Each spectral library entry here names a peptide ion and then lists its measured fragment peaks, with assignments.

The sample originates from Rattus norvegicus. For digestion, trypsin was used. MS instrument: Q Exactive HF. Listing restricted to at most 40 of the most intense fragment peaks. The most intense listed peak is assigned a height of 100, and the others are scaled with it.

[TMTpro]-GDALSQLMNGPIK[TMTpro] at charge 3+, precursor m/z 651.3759
110.071	10	?
120.081	7	?
155.082	7	int. GP
183.149	14	?
198.087	5	int. SQ-18
216.098	16	int. SQ
230.170	8	?
233.180	4	?
305.215	13	cleaved tag
323.225	9	?
388.288	10	?
404.284	6	?
451.320	100	y1
477.263	21	b2
533.326	16	?
548.300	99	b3
564.404	23	y2
598.389	11	?
633.390	9	a4
646.410	6	?
661.384	93	b4
661.457	58	y3
718.479	45	y4
730.406	52	b5-18
735.448	11	?
748.417	45	b5
765.444	7	?
791.401	6	?
815.495	22	y5-17
832.522	27	y5
848.471	36	?
858.464	36	b6-18
876.475	77	b6
904.485	6	?
946.534	20	y6-17
961.565	4	a7
963.563	10	y6
989.559	29	b7
1120.599	5	b8
1291.665	7	b10
Reliability: confident

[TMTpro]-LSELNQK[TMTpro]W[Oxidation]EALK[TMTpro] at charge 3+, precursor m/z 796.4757
230.170	21	?
233.180	11	?
305.214	22	cleaved tag
323.225	11	?
388.288	11	?
390.304	8	a1
418.298	22	b1
451.320	31	y1
564.404	11	y2
634.373	12	b3
635.442	15	y3
677.416	11	?
747.458	10	b4
764.484	9	y4
861.501	13	b5
948.548	51	y5-18
966.559	9	y5
989.558	13	b6
1006.587	10	?
1261.725	8	?
1264.737	15	?
1300.722	9	?
1328.716	17	?
1393.866	14	a7
1421.861	38	b7
1491.780	10	?
1592.969	35	?
1752.973	11	b9
1824.015	12	b10
1937.103	9	b11
1970.123	9	y11
2067.142	16	?
2074.170	22	?
2158.253	9	?
2209.263	19	?
2213.273	20	?
2227.278	46	?
2230.291	100	?
2369.398	18	?
2387.413	89	p
Reliability: probable

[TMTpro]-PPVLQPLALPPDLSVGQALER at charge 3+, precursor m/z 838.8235
120.081	2	?
175.119	2	y1
183.149	9	int. PL-28
211.144	9	int. PL
213.087	2	int. PD
242.150	5	int. LQ
282.181	15	int. PLA
305.214	2	cleaved tag
310.139	2	int. PPD
367.270	1	?
395.265	1	int. PLAL
451.320	3	?
499.320	2	b2
570.393	3	a3
597.384	2	?
598.388	28	b3
661.456	1	?
673.362	5	y6
710.470	1	?
711.472	27	b4
728.499	3	?
772.430	3	y7
811.536	3	?
859.463	6	y8
936.584	6	b6
972.547	12	y9
1049.668	4	b7
1087.574	7	y10
1107.569	2	?
1120.705	7	b8
1184.627	19	y11
1233.789	4	b9
1263.669	2	y12-18
1264.655	3	y12-17
1281.680	100	y12
1394.765	5	y13
1459.859	2	?
1465.802	4	y14
1675.937	3	y16
1701.987	2	?
Reliability: confident

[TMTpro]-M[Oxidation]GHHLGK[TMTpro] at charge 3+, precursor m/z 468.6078
110.071	100	immonium H
223.155	9	int. HL-28
230.170	6	?
233.180	3	?
251.150	9	int. HL
277.672	5	?
305.215	6	cleaved tag
346.201	18	?
388.251	3	?
388.287	3	?
445.273	7	b2-64
451.319	7	y1
474.263	4	?
508.341	69	y2
509.271	4	b2
554.337	20	?
582.331	38	b3-64
598.349	3	?
618.334	21	a3
621.425	49	y3
646.330	26	b3
673.385	5	?
719.390	18	b4-64
737.385	9	?
755.393	27	a4
758.484	27	y4
783.389	13	b4
832.474	6	b5-64
1019.535	6	?
1027.562	7	?
1161.649	5	?
1165.662	11	?
1178.671	14	?
1182.683	30	?
1242.666	6	?
1246.680	9	?
1312.784	5	?
1321.796	3	?
1339.807	12	?
1402.803	5	?
Reliability: confident